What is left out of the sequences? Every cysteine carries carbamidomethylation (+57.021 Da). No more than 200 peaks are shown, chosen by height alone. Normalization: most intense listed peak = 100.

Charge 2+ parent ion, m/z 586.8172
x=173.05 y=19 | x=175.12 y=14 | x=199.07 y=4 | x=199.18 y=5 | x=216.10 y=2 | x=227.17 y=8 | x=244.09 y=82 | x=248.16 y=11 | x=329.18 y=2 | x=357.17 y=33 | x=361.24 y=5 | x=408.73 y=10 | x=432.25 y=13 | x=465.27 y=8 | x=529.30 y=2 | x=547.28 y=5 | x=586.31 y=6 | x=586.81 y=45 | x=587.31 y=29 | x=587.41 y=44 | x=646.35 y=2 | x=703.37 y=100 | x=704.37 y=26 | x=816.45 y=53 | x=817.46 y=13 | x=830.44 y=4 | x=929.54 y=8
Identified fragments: y1 +R = 175.12 | y3 +KE = 432.25 | y4 +D = 547.28 | y5 +V = 646.35 | y6 +G = 703.37 | y7 +I = 816.45 | y7++ = 408.73 | y8 +L = 929.54 | y8++ = 465.27 | y10++ +GA = 529.30 | b2 +DG = 173.05 | b3 +A = 244.09 | b4 +L = 357.17 | a3 = 216.10 | a4 = 329.18 | parent++ = 586.81 | int. LI-CO = 199.18 | int. LI = 227.17 | parent++ M+1 = 587.31 | y6 M+1 = 704.37 | y7 M+1 = 817.46
Peptide call: DGALIGVDKER
Match confidence: very high
Elemental formula: C49H85N15O18
Monoisotopic mass: 1171.6197 Da
Precursor mass error: +0.1 ppm
Bond coverage: 9 of 10

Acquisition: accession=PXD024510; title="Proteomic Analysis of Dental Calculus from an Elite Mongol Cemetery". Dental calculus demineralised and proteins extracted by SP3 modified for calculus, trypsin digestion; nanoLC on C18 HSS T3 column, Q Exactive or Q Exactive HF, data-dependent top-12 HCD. Protease: trypsin.